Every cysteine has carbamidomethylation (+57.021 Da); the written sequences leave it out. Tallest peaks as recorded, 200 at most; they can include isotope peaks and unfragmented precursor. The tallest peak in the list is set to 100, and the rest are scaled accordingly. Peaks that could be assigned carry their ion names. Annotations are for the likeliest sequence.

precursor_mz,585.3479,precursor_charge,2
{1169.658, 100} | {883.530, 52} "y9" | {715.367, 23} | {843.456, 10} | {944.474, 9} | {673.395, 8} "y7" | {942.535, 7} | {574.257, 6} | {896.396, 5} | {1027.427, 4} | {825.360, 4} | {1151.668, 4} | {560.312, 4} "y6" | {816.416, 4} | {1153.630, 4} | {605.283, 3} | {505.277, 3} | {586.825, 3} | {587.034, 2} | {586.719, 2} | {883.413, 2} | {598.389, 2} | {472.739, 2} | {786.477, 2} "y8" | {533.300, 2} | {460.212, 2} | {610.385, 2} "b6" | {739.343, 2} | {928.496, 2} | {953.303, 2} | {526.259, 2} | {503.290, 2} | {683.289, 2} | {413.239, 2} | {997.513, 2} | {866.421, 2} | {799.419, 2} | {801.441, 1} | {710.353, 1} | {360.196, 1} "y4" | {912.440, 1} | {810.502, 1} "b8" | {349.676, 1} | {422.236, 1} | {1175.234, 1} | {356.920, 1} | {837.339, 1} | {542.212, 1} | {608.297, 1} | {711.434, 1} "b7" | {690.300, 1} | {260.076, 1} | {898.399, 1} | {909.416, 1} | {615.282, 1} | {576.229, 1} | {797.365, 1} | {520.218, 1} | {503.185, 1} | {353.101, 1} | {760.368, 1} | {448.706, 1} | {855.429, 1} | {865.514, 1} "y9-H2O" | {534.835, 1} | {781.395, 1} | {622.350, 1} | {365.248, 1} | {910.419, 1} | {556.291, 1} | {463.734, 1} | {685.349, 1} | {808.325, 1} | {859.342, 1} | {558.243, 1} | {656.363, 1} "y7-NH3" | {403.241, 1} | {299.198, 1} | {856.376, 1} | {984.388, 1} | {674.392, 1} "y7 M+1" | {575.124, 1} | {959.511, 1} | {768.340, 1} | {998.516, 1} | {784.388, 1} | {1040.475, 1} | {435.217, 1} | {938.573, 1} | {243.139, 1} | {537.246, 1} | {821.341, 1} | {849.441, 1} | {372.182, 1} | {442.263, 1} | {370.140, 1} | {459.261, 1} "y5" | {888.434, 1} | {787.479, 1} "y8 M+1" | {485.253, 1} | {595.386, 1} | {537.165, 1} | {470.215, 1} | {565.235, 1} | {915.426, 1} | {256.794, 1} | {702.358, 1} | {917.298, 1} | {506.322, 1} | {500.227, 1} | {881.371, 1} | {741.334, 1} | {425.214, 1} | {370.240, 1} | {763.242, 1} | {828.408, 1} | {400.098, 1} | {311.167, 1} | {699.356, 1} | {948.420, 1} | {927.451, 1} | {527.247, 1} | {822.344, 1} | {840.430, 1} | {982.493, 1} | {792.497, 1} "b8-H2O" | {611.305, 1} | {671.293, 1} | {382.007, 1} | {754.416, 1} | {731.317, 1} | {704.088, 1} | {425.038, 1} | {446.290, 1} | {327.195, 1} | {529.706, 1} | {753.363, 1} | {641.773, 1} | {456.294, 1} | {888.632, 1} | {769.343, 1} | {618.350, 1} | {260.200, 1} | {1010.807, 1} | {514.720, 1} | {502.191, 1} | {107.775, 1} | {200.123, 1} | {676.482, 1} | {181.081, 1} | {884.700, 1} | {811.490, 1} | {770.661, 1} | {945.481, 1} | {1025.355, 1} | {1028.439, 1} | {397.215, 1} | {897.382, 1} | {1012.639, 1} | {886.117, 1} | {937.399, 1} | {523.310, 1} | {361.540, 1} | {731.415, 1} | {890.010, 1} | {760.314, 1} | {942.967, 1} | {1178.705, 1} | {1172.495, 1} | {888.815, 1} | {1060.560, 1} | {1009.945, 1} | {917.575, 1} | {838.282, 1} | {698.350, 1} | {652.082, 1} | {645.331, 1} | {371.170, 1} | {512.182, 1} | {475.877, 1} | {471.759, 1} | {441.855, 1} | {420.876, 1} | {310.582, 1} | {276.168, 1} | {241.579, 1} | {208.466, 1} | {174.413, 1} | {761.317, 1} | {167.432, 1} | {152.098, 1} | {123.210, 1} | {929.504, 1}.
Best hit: TGKPILTVAGGR
Certainty: 0.99
Modifications: none | Molecular formula: C51H92N16O15 | Explained intensity: 20% | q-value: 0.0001 | From protein: NAD-dependent epimerase/dehydratase domain-containing protein (PDIGIT_LOCUS12182, A0A9W4URJ1) | Organism: Periconia digitata | Measured neutral mass: 1168.681 Da

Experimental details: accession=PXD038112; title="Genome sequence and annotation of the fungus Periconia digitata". This sample is of Periconia digitata origin. Sample details: strain: Y3 (CNCM I-4278); material: mycelium. Proteins were cut into peptides with trypsin. The mass spectrometer was timsTOF Pro.